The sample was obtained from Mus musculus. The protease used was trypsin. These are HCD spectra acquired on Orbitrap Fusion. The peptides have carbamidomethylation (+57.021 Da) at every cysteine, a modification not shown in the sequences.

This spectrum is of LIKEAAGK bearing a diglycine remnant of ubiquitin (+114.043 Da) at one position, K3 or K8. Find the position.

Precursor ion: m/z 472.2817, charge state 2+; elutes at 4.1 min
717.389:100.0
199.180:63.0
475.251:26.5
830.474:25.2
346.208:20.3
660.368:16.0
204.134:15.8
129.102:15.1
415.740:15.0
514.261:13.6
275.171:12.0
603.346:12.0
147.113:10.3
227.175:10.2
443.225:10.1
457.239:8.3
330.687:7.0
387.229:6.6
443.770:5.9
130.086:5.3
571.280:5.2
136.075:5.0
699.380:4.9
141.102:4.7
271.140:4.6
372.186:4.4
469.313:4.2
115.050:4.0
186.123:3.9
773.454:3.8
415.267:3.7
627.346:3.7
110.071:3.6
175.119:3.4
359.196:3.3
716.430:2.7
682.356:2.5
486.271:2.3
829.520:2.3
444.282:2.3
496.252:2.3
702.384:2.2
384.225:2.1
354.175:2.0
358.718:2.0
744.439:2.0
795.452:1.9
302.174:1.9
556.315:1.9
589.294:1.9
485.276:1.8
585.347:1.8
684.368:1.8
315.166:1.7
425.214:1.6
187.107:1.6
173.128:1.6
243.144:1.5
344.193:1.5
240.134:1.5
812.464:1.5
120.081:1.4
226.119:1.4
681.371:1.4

The modification is assigned to K3: LIK[+114.0429]EAAGK. Localization to K3 is in line with y2 at 204.134, y4 at 346.208 and y5 at 475.251; localization to K8 is not.

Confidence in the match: 0.99
Assigned peaks: 129.102: y1-H2O; 130.086: y1-NH3; 147.113: y1; 186.123: y2-H2O; 187.107: y2-NH3; 199.180: a2; 204.134: y2; 227.175: b2; 275.171: y3; 344.193: internal-K[+114.0429]E-CO; 346.208: y4; 354.175: internal-K[+114.0429]E-H2O; 359.196: y6²⁺; 372.186: internal-K[+114.0429]E; 415.740: y7²⁺; 425.214: internal-K[+114.0429]EA-H2O; 443.225: internal-K[+114.0429]EA; 457.239: y5-H2O; 469.313: b3; 475.251: y5; 514.261: internal-K[+114.0429]EAA; 699.380: y6-H2O; 717.389: y6; 812.464: y7-H2O; 830.474: y7